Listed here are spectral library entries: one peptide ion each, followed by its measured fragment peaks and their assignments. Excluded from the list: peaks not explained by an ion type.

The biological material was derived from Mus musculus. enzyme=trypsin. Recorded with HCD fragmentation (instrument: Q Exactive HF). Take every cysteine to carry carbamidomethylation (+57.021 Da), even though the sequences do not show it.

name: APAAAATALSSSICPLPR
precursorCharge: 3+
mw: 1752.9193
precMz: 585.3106
(133.043,17) imm. C(cam)
(141.102,21) a2
(169.097,11) b2
(175.118,54) y1
(240.133,24) b3
(255.145,25) y2-NH3
(272.171,30) y2
(311.169,46) b4
(382.206,20) b5
(482.307,100) y4
(536.275,19) b7-H2O
(625.322,33) b8
(642.335,73) y5
(1016.515,11) y9
Confidence: confident